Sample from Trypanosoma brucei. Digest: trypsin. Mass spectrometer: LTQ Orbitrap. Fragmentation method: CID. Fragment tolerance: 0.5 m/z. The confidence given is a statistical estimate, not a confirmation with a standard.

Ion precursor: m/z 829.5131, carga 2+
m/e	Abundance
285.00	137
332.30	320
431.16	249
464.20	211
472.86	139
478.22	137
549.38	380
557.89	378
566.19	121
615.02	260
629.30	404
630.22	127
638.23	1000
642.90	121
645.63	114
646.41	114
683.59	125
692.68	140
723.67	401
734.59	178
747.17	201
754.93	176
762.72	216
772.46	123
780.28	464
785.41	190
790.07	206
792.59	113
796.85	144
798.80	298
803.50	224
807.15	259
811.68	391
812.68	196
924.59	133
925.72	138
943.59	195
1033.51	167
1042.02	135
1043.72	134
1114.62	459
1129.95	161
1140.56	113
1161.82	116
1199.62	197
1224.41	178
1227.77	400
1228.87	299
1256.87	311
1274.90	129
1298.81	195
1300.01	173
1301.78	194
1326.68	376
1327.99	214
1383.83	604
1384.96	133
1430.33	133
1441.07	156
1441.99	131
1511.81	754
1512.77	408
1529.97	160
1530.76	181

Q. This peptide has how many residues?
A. Length: 17 residues.

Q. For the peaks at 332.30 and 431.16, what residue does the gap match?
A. That is a gap of 98.86, so it matches valine (V) (residue mass 99.07).

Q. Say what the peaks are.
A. 332.30 -> y4 | 431.16 -> y5 | 924.59 -> y10 | 1274.90 -> y13 | 638.23 -> y13^2 | 723.67 -> y15^2 | 780.28 -> y16^2 | 734.59 -> b7 | 472.86 -> b9^2 | 1043.72 -> b10 | 1114.62 -> b11 | 557.89 -> b11^2 | 1227.77 -> b12 | 1326.68 -> b13 | 1383.83 -> b14 | 1511.81 -> b16 | 464.20 -> b5-NH3 | 1228.87 -> b12 13C | 1384.96 -> b14 13C | 1512.77 -> b16 13C

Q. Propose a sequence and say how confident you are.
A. VLGNPPRPLVAIVGGAK
Confidence: 0.99

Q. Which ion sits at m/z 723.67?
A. The annotation at m/z 723.67 is y15^2, which stands for the last 15 residues (GNPPRPLVAIVGGAK), charge 2+.

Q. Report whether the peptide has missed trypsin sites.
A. None.